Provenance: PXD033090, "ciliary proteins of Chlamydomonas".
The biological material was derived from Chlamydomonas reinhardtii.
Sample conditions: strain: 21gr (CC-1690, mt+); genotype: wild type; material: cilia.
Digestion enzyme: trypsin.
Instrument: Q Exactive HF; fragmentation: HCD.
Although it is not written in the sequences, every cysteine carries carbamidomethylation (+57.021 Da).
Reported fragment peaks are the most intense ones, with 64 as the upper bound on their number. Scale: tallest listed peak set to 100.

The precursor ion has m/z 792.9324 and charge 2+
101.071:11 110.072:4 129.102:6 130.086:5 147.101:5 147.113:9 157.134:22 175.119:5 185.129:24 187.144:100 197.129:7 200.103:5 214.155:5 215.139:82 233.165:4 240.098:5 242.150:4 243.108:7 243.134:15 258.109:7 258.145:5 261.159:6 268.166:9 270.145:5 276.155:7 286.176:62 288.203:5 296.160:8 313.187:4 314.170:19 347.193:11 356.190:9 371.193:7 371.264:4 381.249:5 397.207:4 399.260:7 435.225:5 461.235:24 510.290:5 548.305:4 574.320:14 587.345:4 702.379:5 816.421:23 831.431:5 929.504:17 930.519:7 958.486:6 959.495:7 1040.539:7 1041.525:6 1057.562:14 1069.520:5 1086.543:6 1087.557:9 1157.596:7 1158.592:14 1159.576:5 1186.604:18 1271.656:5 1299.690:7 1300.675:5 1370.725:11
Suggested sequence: TIALEQLNQINAEK
Chance of being right: 99%
Runners-up: nothing close
Theoretical neutral mass: 1583.8519 Da
Precursor mass error: -1.0 ppm
Share of listed intensity explained: 79%
Bond coverage: 12 of 13
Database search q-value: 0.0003
Protein's organism: Chlamydomonas reinhardtii
Order not shown by the fragments: T1-I2
What each peak is: 187.144 a2 | 215.139 b2 | 286.176 b3 | 461.235 y4 | 185.129 IA internal | 816.421 y7 | 157.134 IA-28 internal | 314.170 ALE internal | 1186.604 y10 | 929.504 y8 | 243.134 LE internal | 574.320 y5 | 1057.562 y9 | 347.193 y3 | 1370.725 y12 | 101.071 imm Q | 147.113 y1 | 268.166 b3-18 | 296.160 ALE-18 internal | 276.155 y2 | 1299.690 y11 | 399.260 b4 | 258.109 EQ internal | 1040.539 y9-17 | 197.129 b2-18 | 243.108 NQ internal | 371.193 LEQ internal | 129.102 y1-18 | 258.145 y2-18 | 130.086 y1-17 | 214.155 QL-28 internal | 702.379 y6 | 381.249 b4-18 | 510.290 b5-18 | 240.098 EQ-18 internal | 371.264 a4 | 242.150 QL internal